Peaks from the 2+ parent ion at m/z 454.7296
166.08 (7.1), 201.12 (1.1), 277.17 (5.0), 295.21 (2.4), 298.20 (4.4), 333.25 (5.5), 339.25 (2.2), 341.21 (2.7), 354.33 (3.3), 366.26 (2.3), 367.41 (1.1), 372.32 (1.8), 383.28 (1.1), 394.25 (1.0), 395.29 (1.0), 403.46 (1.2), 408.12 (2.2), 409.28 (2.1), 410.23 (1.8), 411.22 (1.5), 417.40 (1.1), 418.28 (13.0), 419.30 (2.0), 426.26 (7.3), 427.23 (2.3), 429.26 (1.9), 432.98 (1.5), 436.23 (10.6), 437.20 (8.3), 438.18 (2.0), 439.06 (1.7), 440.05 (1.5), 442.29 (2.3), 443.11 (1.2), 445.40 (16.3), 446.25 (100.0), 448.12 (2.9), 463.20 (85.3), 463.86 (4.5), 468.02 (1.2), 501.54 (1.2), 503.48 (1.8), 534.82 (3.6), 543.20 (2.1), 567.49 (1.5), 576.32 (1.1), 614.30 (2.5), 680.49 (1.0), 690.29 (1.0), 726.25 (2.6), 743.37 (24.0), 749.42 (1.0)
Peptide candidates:
- AFNLPAEF, probability 99%
Error: +0.7 ppm; Matched intensity: 42%; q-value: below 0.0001
Peaks accounted for:
| m/z | ion |
|---|---|
| 166.08 | y1+ |
| 295.21 | y2+ |
| 366.26 | y3+ |
| 463.20 | y4+ |
| 333.25 | b3+ |
| 543.20 | b5+ |
| 614.30 | b6+ |
| 743.37 | b7+ |
| 277.17 | y2-H2O+ |
| 726.25 | b7-NH3+ |
| 418.28 | a4+ |

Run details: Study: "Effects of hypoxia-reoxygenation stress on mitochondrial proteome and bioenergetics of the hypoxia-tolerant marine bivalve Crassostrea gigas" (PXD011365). organism=Magallana gigas. Recorded for this sample: material: gill mitochondria; extract: phosphoprotein-enriched mitochondrial proteins. The protease here was trypsin. Fragment m/z values are accurate only to about 0.5.